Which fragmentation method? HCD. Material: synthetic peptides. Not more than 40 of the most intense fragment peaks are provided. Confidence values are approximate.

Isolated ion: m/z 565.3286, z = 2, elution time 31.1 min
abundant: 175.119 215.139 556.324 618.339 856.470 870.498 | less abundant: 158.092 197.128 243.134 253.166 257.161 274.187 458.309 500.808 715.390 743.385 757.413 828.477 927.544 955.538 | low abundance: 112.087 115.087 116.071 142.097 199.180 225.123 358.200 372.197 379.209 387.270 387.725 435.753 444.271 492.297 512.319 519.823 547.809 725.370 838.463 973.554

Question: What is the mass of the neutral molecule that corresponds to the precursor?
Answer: 1128.643 Da, from (m/z − 1.00728) × 2.

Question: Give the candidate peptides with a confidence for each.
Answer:
1. ELLRC(+57.02)ALVR (99%)

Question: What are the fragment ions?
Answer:
| m/z | ion |
|---|---|
| 175.119 | y1 |
| 618.339 | y5 |
| 215.139 | a2 |
| 856.470 | b7 |
| 556.324 | precursor-18(2+) |
| 870.498 | y7-17 |
| 500.808 | y8(2+) |
| 757.413 | y6-17 |
| 927.544 | a8 |
| 955.538 | b8 |
| 743.385 | b6 |
| 243.134 | b2 |
| 828.477 | a7 |
| 458.309 | y4 |
| 158.092 | y1-17 |
| 257.161 | y2-17 |
| 715.390 | a6 |
| 274.187 | y2 |
| 838.463 | b7-18 |
| 387.270 | y3 |
| 435.753 | y7-17(2+) |
| 512.319 | b4 |
| 379.209 | y6-17(2+) |
| 112.087 | R-17 immonium |
| 225.123 | b2-18 |
| 725.370 | b6-18 |
| 387.725 | y6(2+) |
| 492.297 | y8-17(2+) |
| 372.197 | b6(2+) |